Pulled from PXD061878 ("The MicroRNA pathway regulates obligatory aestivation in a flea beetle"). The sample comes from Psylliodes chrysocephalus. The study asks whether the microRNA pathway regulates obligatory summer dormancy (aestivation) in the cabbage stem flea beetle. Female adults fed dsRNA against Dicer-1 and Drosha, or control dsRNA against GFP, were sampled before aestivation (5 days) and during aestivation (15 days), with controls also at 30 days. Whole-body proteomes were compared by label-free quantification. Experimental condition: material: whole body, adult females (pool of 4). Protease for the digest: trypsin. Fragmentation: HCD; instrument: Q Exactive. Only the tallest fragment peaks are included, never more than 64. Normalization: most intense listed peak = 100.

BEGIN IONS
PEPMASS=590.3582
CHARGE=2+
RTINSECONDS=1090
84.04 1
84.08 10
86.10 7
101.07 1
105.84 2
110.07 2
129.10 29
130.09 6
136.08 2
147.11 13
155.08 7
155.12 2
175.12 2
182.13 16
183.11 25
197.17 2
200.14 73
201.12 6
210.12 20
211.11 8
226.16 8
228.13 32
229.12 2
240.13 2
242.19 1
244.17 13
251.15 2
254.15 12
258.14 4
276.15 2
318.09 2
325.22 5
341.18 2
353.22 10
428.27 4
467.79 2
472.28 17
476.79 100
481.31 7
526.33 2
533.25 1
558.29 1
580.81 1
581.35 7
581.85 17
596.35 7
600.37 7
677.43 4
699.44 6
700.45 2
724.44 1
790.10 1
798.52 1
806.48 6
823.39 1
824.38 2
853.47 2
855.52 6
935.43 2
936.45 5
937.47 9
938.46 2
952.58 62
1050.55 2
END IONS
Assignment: QVPGVVKPVEK (prob. 99%)
Mods: none; Molecular formula: C54H94N14O15; Error: -0.4 ppm; Bond coverage: 8 of 10; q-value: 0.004; Protein: acetyl-CoA C-acyltransferase (PSYICH_LOCUS14316, A0A9P0DD85); Position in protein: 263-273; Species: Psylliodes chrysocephalus; Neutral mass: 1178.702 Da; Specificity: one end was not made by the enzyme
What each peak is: 476.79 -> y9 2+, 200.14 -> a2, 952.58 -> y9, 228.13 -> b2, 129.10 -> y1-H2O, 210.12 -> b2-H2O, 581.85 -> prec-NH3 2+, 472.28 -> y4, 147.11 -> y1, 254.15 -> VPG internal, 353.22 -> VPGV internal, 84.08 -> imm K-NH3, 211.11 -> b2-NH3, 226.16 -> KP internal, 481.31 -> PGVVK internal, 600.37 -> y5, 581.35 -> prec-H2O 2+, 155.08 -> PG internal, 699.44 -> y6, 201.12 -> VE-CO internal, 130.09 -> y1-NH3, 855.52 -> y8, 325.22 -> VKP internal, 428.27 -> y8 2+, 258.14 -> y2-H2O, 526.33 -> y10 2+, 467.79 -> y9-H2O 2+, 229.12 -> VE internal, 276.15 -> y2, 84.04 -> imm E-H2O, 101.07 -> a1